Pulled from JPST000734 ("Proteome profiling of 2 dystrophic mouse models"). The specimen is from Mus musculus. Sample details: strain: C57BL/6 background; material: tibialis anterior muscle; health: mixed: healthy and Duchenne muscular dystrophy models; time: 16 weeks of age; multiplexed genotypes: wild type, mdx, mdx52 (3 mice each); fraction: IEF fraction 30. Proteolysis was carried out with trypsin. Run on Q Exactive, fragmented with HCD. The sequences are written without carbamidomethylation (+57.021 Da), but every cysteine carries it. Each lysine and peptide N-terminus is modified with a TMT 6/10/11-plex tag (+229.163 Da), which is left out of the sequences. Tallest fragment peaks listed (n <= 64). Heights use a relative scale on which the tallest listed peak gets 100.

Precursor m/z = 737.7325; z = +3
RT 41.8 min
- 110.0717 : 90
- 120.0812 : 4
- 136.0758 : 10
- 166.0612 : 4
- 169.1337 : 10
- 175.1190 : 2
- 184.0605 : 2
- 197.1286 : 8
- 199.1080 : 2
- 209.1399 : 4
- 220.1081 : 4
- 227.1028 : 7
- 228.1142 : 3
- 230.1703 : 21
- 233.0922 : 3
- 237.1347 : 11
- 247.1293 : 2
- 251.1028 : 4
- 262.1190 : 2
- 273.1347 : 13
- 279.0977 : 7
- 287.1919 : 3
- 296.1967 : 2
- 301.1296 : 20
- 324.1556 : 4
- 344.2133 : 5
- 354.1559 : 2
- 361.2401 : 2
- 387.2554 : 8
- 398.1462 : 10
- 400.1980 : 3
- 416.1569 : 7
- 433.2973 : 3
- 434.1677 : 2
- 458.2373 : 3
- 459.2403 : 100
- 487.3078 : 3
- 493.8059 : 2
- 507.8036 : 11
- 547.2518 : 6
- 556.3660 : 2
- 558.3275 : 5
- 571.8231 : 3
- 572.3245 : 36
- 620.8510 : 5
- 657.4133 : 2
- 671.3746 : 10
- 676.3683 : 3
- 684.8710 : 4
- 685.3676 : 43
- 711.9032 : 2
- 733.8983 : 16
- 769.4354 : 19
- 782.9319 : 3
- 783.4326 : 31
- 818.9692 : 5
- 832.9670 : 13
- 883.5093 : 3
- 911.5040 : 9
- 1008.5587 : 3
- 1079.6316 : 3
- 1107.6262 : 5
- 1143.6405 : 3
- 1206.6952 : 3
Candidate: GGDPTKEPEPVVHYDI - 99%
Calculated mass: 2210.1625 Da
Error: +6.0 ppm
Matched intensity: 80%
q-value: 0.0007
Protein match: NADH dehydrogenase [ubiquinone] 1 beta subcomplex subunit 8, mitochondrial (Ndufb8, Q9D6J5)
Protein positions: 171-186
Residues whose order the peaks leave open: P4-K6, H13-Y14, D15-I16
Labelled peaks: 110.0717 -> immonium H; 136.0758 -> immonium Y; 169.1337 -> internal-PV-CO; 197.1286 -> internal-PV; 199.1080 -> internal-PT; 209.1399 -> internal-VH-CO; 227.1028 -> internal-EP; 230.1703 -> tag ion; 237.1347 -> internal-VH; 247.1293 -> y2; 251.1028 -> internal-YD-CO; 273.1347 -> internal-HY-CO; 279.0977 -> internal-YD; 287.1919 -> b1; 296.1967 -> internal-PVV; 301.1296 -> internal-HY; 324.1556 -> internal-PEP; 344.2133 -> b2; 400.1980 -> internal-VHY; 416.1569 -> internal-HYD; 459.2403 -> b3; 487.3078 -> internal-KE; 507.8036 -> b6^2; 547.2518 -> y4; 556.3660 -> internal-PTK; 572.3245 -> b7^2; 620.8510 -> b8^2; 676.3683 -> b9-H2O^2; 685.3676 -> b9^2; 733.8983 -> b10^2; 783.4326 -> b11^2; 832.9670 -> b12^2; 911.5040 -> internal-PTKEPE; 1143.6405 -> b7